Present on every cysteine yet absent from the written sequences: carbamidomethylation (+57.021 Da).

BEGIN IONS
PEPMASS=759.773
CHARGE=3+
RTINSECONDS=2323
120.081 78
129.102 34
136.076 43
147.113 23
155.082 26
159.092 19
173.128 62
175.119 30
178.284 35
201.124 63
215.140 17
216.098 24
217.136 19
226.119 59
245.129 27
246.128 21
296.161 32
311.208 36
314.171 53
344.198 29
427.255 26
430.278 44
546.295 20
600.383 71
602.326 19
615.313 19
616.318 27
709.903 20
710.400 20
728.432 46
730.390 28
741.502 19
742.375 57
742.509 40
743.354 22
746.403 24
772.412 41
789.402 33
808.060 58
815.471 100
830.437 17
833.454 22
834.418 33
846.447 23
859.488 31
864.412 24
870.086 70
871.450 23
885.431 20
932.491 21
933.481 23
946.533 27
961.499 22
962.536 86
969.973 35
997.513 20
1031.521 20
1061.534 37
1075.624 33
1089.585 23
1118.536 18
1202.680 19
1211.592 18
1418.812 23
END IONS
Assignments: 815.471 [y8], 962.536 [y9], 120.081 [F immonium], 600.383 [y6], 201.124 [b2], 173.128 [a2], 728.432 [y7], 430.278 [y4], 1075.624 [y10], 859.488 [b8], 175.119 [y1], 344.198 [int PFV], 746.403 [b7], 1418.812 [y13], 710.400 [y13^2+ 13C], 709.903 [y13^2+], 1202.680 [b11], 615.313 [b6-H2O]
Peptide candidates:
1. SLLDGFLLPFVLFSQGLGVVR: 99%
Modifications: none
Elemental formula: C110H173N25O27
Matched intensity: 37%
Bond coverage: 10 of 20
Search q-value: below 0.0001
Source protein: Glycerol-3-phosphate acyltransferase 2, mitochondrial (Gpat2, Q14DK4)
Species: Mus musculus
Neutral mass: 2276.297 Da

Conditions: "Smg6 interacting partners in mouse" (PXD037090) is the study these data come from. Organism of origin: Mus musculus. The sample: material: chromatoid body from testis; genotype: control (Smg6 floxed, Ngn3-Cre negative); extract: DDX4 immunoprecipitation (chromatoid body isolation). Protease: trypsin. Fragmentation by HCD; spectra measured on LTQ Orbitrap Elite.